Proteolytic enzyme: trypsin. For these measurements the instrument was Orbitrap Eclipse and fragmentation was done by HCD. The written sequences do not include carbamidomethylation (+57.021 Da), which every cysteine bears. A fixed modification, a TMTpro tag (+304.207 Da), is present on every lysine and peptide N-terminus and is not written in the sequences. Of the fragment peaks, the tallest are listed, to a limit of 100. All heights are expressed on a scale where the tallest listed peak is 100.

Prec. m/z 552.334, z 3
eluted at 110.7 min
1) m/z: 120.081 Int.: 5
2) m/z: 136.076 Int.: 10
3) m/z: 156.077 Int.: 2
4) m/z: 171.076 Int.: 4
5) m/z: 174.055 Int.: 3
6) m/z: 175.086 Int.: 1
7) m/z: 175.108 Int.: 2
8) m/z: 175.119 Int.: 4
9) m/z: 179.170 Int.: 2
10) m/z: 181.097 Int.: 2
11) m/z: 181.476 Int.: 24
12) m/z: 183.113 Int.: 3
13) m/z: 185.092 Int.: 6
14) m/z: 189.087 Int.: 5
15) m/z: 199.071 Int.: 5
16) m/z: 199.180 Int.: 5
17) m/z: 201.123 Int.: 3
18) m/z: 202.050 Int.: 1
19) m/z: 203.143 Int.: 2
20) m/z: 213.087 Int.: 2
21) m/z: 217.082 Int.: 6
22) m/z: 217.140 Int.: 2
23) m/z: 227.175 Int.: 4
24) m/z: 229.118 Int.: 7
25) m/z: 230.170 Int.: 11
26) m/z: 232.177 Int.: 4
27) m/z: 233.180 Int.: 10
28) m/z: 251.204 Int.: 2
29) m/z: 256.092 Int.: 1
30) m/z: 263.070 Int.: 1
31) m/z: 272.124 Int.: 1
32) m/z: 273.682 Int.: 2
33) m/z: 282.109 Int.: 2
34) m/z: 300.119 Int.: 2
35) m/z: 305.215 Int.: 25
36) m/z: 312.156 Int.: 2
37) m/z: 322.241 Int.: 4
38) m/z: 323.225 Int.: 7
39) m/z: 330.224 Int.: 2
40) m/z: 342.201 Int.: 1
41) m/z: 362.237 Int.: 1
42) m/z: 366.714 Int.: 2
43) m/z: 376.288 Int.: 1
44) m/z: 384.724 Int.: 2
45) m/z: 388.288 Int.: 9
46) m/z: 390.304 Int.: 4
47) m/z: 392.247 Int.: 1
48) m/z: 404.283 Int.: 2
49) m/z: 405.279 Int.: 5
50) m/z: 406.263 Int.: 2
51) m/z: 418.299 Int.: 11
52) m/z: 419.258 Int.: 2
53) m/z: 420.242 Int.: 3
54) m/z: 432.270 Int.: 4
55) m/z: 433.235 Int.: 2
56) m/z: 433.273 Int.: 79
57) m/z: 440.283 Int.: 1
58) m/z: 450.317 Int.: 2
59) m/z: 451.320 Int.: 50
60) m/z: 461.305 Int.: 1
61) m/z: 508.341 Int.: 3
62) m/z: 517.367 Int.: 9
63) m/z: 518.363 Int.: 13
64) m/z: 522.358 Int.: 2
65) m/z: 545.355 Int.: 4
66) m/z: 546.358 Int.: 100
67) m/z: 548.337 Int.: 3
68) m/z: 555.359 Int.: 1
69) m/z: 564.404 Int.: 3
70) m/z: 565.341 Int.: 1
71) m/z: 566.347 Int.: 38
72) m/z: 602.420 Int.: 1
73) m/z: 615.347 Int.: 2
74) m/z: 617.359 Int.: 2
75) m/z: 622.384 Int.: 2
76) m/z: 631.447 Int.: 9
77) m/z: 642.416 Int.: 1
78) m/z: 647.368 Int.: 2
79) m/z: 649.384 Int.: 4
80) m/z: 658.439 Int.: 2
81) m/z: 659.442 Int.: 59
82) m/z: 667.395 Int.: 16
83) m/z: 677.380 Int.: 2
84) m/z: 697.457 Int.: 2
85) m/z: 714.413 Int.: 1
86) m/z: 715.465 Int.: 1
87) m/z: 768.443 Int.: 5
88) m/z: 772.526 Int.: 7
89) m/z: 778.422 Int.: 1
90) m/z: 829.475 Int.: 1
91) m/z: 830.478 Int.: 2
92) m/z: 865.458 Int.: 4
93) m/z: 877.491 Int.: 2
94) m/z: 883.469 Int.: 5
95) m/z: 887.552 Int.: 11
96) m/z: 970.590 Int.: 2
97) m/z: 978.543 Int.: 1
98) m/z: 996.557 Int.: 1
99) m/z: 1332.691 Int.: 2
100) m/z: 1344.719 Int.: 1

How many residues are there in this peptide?
Number of residues: 9.

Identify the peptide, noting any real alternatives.
QLLLDTTDK
ID confidence: 99%

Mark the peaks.
546.358: b2 | 433.273: b1 | 659.442: b3 | 451.320: y1 | 566.347: y2 | 305.215: tag ion | 667.395: y3 | 518.363: a2 | 887.552: b5 | 631.447: a3 | 772.526: b4 | 229.118: internal LD | 217.082: internal DT | 189.087: internal DT-CO | 768.443: y4 | 405.279: a1 | 883.469: y5 | 199.180: internal LL-CO | 199.071: internal DT-H2O | 649.384: y3-H2O | 865.458: y5-H2O | 227.175: internal LL | 201.123: internal LD-CO | 548.337: y2-H2O | 970.590: b6-H2O | 433.235: y5-H2O++ | 384.724: y4++ | 978.543: y6-H2O | 642.416: b3-NH3 | 342.201: internal LLD | 996.557: y6

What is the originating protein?
Spectrin beta chain, non-erythrocytic 2 (SPTBN2, O15020, Homo sapiens), residues 1901 to 1909; the same sequence is also encoded elsewhere (other genes: 1).

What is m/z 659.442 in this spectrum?
The ion at m/z 659.442 is b3, corresponding to the first 3 residues (QLL), charge 1+.

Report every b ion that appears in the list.
b1, b2, b3, b4 and b5.